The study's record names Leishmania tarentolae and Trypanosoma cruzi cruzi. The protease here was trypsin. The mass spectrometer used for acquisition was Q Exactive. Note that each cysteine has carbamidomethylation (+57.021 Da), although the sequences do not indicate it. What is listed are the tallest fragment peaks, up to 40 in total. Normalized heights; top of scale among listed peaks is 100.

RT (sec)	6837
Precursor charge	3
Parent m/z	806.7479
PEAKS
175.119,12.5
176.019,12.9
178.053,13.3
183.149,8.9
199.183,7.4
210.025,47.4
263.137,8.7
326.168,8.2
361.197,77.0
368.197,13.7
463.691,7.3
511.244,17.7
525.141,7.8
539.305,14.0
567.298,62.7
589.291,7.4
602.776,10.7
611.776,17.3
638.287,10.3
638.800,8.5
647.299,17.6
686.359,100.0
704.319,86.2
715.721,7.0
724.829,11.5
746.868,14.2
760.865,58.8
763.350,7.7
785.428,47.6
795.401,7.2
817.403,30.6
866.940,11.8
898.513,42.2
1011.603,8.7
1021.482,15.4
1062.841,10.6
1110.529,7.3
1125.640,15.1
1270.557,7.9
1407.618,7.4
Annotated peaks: y1 (175.119), y2 (361.197), y5 (686.359), y6 (785.428), y7 (898.513), y8 (1011.603), y9 (1125.640), b5 (567.298), b7++ (368.197), b11 (1021.482), b11++ (511.244), b14++ (611.776), b15++ (647.299), b16 (1407.618), b16++ (704.319), b17++ (760.865), b18++ (817.403), b19++ (866.940), b14-H2O++ (602.776), b15-H2O++ (638.287), a5 (539.305), int PLD (326.168)
Putative peptide: RVSSHPAGGGN[Deamidated]GGSANLLVPLDWR (85%); something unlisted (15%)
Calculated mass: 2417.2200 Da
Explained intensity: 77%
Observed mass: 2417.222 Da